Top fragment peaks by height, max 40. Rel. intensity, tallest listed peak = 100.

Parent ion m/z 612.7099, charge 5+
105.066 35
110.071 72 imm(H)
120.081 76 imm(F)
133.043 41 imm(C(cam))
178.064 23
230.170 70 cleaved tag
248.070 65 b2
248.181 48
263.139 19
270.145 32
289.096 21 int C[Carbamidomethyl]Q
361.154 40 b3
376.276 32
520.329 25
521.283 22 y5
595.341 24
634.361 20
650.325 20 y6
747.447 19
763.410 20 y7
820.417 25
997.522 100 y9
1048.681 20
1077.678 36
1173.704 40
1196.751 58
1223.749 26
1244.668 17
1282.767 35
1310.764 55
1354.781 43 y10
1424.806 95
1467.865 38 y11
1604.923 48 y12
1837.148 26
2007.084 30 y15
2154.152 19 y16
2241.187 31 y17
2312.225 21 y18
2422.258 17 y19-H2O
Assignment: SC[Carbamidomethyl]LVC[Carbamidomethyl]QASFC[Carbamidomethyl]ELHLK[TMT6plex]PHLEGAAFR, probability 0.99
Modified residues: carbamidomethylation on C2, carbamidomethylation on C5, carbamidomethylation on C10 and a TMT 6/10/11-plex tag on K15 | Elemental formula: C131[13C]4H212N37[15N]O37S3 | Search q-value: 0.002 | From protein: Tripartite motif-containing protein 29 (TRIM29, Q14134) | Position in protein: 186-209 | Protein's organism: Homo sapiens | Neutral mass: 3058.513 Da

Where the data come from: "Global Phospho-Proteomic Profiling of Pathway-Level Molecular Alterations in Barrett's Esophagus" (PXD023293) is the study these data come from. The sample material stems from Homo sapiens. Protease used: trypsin. These spectra were measured on Q Exactive HF-X. Where isotope peaks gave a fragment's charge, it was converted to its singly charged m/z.